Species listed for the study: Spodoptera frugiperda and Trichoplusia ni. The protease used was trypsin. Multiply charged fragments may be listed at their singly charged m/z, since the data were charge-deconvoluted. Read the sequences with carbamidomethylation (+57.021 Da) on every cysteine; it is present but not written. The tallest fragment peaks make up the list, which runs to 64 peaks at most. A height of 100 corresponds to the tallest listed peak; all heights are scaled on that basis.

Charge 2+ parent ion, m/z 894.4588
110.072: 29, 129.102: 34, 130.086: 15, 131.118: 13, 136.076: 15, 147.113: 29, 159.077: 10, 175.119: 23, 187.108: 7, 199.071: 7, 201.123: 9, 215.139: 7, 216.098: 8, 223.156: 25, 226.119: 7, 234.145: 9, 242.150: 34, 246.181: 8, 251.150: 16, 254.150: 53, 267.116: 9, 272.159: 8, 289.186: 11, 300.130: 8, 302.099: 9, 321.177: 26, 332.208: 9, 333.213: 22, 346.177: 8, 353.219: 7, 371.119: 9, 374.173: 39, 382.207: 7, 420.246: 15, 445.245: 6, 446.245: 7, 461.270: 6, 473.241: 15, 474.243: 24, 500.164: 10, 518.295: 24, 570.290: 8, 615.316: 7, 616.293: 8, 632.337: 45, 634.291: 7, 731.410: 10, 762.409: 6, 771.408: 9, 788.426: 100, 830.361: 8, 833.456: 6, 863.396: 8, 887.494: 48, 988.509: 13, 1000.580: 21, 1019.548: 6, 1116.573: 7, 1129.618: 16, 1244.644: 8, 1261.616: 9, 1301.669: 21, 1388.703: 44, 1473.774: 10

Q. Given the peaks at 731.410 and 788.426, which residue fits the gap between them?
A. Peak-to-peak difference 57.016; matches glycine (G), residue mass 57.021.

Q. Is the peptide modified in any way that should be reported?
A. No.

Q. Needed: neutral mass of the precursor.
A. It comes to 1786.903 Da, via (m/z − 1.00728) × 2.

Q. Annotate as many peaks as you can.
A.
147.11 → y1 +K
246.18 → y2 +V
333.21 → y3 +S
461.27 → y4 +Q
518.30 → y5 +G
632.34 → y6 +N
731.41 → y7 +V
788.43 → y8 +G
887.49 → y9 +V
1000.58 → y10 +L
1129.62 → y11 +E
1244.64 → y12 +D
1301.67 → y13 +G
1388.70 → y14 +S
159.08 → b2 +GT
272.16 → b3 +L
129.10 → y1-H2O
130.09 → y1-NH3
615.32 → y6-NH3
771.41 → y8-NH3
254.15 → b3-H2O
382.21 → b4-H2O
187.11 → internal SV
215.14 → internal TL
216.10 → internal QS
242.15 → internal LQ
300.13 → internal NGQ
302.10 → internal GDE

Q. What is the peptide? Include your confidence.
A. GTLQSGDELVGVNGQSVK - 99%

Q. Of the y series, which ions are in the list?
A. y1, y2, y3, y4, y5, y6, y7, y8, y9, y10, y11, y12, y13 and y14.